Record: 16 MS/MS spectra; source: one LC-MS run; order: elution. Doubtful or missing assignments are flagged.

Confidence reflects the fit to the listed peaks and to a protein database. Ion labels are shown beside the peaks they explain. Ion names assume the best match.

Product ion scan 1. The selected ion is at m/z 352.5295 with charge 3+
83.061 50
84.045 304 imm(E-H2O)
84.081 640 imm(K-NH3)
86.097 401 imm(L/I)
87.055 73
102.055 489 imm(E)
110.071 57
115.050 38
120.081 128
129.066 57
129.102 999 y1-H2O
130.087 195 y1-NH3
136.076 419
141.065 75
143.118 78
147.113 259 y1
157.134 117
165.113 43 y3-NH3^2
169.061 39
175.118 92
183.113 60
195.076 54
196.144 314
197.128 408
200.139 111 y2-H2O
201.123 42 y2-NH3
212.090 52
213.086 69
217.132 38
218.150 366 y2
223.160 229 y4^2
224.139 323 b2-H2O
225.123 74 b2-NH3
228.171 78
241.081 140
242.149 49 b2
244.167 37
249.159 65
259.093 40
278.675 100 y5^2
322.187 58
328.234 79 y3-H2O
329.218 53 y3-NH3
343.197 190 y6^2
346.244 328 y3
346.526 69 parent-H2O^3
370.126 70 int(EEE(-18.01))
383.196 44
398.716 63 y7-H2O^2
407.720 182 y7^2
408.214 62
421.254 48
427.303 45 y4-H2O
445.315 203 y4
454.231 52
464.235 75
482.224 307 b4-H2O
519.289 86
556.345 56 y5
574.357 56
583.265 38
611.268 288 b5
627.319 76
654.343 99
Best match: QLEEE(-18.01)VKAK, 50% / QLEE(-18.01)EVKAK, 35%
The doubt is over which residue is modified.

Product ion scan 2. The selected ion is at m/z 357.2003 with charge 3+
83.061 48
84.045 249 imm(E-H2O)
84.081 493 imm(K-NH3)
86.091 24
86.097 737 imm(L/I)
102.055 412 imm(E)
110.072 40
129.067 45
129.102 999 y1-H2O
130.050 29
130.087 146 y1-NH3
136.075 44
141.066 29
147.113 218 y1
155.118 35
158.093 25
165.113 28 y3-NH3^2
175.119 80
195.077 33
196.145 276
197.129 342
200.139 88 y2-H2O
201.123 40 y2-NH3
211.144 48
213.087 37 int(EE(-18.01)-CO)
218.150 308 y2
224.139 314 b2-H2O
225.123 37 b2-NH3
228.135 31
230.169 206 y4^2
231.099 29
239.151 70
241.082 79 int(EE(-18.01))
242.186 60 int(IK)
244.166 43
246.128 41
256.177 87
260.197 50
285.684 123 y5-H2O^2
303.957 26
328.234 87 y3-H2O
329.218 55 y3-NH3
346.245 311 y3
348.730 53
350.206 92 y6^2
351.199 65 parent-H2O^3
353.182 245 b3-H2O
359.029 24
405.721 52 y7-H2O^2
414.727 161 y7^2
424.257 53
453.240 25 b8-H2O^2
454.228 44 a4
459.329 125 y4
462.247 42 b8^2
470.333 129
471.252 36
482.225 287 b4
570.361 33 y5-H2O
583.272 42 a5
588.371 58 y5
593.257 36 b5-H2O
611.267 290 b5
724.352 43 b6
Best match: QLEE(-18.01)EIKAK, 50% / QLEEE(-18.01)IKAK, 35% / QLE(-18.01)EEIKAK, 5%
The doubt is over which residue is modified.

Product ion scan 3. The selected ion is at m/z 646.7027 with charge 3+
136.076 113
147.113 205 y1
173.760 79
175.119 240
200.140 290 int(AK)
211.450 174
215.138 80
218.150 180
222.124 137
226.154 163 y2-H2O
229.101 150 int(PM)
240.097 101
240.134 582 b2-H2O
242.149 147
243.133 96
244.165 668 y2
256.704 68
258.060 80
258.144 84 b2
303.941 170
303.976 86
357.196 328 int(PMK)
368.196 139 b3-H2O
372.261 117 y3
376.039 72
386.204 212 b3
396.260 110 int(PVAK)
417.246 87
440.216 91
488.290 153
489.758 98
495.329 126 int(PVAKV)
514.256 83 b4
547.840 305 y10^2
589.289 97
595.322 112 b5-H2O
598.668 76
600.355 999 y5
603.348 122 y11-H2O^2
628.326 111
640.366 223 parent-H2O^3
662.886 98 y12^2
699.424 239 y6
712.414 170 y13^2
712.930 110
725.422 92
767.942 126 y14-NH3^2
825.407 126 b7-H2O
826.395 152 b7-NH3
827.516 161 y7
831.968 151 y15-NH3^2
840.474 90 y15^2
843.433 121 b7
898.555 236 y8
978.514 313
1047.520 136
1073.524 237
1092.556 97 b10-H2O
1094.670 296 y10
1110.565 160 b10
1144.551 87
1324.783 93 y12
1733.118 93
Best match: EKQQVTEPVAKVPMKPK at M+1, 99%

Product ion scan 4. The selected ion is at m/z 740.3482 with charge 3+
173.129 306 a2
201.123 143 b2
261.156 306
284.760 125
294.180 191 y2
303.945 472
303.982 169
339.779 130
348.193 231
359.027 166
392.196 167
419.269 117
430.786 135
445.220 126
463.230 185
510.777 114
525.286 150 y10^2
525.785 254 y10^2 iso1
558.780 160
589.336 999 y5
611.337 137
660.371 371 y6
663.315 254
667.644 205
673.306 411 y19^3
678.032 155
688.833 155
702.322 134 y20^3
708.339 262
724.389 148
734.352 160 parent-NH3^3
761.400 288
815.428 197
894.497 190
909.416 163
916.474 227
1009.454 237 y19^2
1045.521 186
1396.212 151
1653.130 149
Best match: LSPSQDHDSSDSSSKAPPTFK at M+1, 90%

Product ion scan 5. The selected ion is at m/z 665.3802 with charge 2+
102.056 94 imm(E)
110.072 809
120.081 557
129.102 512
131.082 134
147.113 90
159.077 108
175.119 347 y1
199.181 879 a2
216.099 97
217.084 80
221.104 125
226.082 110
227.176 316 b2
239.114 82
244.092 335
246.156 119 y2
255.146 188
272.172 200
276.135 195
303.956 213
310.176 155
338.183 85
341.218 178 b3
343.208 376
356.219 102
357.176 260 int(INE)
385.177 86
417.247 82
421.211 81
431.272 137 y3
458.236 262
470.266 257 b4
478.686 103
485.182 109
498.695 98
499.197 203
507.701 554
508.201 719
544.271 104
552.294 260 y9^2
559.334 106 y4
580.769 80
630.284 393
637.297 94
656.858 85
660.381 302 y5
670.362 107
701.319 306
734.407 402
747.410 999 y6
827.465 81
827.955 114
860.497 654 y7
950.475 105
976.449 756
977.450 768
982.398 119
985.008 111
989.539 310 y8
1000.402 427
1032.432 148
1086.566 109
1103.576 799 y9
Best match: LINELSTQK(+57.02)AR, 90%

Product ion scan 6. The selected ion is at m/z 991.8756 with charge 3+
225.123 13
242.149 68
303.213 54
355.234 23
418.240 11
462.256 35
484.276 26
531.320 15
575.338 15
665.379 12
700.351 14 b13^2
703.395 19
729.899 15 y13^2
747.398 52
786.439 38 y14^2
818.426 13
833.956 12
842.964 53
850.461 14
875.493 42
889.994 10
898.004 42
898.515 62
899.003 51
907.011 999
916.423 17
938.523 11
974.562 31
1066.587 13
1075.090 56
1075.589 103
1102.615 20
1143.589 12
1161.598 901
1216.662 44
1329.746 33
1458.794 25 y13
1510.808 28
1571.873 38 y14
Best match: IPRIETETAGTETLGIHKIGPPQMQPR at M+3, 60%

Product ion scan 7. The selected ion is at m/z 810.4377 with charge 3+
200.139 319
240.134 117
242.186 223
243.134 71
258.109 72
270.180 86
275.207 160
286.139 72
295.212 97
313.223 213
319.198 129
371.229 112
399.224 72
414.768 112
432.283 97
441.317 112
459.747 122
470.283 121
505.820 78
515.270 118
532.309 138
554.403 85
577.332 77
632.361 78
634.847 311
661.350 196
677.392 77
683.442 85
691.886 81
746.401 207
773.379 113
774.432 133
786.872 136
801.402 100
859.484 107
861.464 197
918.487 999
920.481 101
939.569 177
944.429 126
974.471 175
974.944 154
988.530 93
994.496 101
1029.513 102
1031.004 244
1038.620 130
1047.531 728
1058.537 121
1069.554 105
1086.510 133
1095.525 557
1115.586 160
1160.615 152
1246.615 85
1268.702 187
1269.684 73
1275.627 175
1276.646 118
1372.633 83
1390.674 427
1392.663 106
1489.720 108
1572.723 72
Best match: not identified

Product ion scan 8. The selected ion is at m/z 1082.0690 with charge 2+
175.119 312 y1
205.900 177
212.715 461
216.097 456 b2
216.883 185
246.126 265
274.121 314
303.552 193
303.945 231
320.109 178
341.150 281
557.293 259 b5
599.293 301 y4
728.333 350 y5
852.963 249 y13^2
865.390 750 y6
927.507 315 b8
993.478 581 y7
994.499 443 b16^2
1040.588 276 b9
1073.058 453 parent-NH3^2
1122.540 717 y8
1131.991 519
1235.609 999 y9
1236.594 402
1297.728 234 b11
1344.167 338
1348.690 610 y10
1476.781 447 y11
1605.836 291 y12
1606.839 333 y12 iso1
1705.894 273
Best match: TNLEVEKLLEKHEYNFR at M+1, 99%

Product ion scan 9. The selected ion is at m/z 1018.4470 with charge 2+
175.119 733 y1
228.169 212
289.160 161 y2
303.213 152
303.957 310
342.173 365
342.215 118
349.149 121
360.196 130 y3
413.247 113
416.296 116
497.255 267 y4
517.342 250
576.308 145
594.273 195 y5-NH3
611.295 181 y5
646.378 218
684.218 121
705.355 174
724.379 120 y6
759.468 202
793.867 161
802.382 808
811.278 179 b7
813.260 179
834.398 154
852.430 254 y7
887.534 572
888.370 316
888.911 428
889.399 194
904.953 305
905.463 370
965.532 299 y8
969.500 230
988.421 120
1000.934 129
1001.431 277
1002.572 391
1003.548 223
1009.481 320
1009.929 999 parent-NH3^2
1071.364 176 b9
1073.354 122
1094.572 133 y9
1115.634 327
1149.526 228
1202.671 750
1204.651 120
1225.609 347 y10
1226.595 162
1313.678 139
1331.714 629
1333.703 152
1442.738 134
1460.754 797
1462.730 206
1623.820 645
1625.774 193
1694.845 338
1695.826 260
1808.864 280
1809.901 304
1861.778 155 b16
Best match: MEGDLNEMEIQLNHANR with a sodium ion in place of a proton (+21.982 Da) (unlocalised), 90%

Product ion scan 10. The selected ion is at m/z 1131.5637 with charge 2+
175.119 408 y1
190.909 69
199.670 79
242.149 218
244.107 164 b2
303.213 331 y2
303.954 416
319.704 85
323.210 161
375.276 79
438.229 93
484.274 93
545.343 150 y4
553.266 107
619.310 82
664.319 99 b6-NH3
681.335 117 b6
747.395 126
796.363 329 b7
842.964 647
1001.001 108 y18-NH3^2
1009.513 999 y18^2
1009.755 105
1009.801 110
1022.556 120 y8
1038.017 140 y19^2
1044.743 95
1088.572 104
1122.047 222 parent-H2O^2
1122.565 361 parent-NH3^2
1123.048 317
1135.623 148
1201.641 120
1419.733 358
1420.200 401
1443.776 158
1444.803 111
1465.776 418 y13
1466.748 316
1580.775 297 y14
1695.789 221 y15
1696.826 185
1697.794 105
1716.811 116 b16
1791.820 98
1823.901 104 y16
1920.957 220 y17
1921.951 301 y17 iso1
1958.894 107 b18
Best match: WGPPKDDGGSEITNYVLEKR at M+1, 99%

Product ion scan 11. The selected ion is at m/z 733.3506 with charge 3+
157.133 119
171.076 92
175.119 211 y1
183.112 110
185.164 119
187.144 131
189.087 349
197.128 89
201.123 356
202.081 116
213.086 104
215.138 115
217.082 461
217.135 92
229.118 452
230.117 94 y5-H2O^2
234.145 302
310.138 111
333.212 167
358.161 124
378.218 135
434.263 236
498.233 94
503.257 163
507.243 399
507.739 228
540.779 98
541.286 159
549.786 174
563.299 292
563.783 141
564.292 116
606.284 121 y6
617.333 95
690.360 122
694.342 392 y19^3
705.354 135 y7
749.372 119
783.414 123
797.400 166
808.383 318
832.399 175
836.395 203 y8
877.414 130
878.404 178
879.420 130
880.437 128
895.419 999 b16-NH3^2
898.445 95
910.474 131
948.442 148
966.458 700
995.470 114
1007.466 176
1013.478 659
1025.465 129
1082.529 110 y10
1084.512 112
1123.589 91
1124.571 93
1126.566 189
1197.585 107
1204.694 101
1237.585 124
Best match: DGMQLQPSEKFVMVESGASR at M+2, 40% / DGMQ(+0.98)LQPSEKFVMVESGASR at M+1, 15% / DGMQLQ(+0.98)PSEKFVMVESGASR at M+1, 15%
The extra dalton could be deamidation or an isotope peak.

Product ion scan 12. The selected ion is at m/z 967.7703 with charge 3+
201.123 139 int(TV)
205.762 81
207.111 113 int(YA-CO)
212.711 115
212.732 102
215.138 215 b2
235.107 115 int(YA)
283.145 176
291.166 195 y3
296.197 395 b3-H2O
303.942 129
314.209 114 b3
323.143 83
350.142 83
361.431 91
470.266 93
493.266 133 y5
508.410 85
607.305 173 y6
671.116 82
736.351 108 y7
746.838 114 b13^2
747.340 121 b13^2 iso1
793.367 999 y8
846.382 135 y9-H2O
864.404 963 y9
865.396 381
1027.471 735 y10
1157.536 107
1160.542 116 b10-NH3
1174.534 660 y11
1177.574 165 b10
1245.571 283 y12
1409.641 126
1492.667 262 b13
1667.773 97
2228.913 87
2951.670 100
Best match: LTVLNM(+15.99)MKDDEGEYAFYAGENTTSGK at M+1, 50% / LTVLNMM(+15.99)KDDEGEYAFYAGENTTSGK at M+1, 50%
The doubt is over which residue is modified.

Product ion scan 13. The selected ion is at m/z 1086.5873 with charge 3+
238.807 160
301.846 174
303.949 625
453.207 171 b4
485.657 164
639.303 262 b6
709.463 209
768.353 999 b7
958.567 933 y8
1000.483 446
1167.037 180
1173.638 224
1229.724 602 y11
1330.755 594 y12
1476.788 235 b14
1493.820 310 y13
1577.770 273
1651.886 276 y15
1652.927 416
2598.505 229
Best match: LSDHSVEPGKSIILEGTYTGTLPISVTWKK at M+1, 90%

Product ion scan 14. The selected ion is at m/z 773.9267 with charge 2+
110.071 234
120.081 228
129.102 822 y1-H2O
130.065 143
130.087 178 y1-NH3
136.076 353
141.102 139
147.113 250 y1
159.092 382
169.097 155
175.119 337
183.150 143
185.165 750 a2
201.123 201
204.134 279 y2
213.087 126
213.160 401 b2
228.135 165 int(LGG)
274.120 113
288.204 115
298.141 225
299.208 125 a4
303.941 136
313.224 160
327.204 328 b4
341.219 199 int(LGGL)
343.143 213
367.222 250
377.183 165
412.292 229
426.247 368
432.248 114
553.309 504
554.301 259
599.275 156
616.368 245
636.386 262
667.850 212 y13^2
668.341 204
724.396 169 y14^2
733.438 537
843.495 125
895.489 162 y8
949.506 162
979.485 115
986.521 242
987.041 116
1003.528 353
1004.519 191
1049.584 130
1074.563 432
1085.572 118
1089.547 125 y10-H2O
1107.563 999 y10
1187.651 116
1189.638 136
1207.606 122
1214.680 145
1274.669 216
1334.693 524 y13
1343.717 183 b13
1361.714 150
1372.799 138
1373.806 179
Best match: VLGGLPDVVTIQEGK with a sodium ion in place of a proton (+21.982 Da) (unlocalised), 90%

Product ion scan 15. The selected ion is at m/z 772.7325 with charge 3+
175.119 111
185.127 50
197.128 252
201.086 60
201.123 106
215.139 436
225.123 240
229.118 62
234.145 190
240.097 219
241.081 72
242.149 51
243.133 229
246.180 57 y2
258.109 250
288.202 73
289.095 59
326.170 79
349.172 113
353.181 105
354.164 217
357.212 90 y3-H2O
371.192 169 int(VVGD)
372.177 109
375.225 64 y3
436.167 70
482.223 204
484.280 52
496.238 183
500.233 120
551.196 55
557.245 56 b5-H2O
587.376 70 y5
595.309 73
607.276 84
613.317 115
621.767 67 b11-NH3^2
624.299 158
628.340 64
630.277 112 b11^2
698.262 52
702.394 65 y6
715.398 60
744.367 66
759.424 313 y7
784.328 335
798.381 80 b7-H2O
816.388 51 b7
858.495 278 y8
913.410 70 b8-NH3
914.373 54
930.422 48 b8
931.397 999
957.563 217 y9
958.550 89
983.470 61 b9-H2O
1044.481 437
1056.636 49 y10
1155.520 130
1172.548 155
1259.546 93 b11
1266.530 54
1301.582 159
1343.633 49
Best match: EGEKMQINAEEVVVGDLVEVK at M+1, 99%

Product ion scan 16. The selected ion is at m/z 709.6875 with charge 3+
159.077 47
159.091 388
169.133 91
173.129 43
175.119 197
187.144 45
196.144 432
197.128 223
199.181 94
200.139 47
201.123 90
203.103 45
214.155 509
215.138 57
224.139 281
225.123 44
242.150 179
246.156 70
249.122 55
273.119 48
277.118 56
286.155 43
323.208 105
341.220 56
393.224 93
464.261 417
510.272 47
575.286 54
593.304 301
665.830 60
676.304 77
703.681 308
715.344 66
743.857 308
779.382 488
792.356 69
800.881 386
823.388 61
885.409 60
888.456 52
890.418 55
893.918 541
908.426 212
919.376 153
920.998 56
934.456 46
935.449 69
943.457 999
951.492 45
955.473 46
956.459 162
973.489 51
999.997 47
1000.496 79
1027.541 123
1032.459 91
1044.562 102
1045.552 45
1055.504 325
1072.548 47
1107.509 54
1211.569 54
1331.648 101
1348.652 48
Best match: no peptide assigned

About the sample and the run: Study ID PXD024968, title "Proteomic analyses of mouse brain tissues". The specimen is from Mus musculus. Protease: trypsin. Peptides were fragmented with HCD and the spectra were recorded on Q Exactive HF.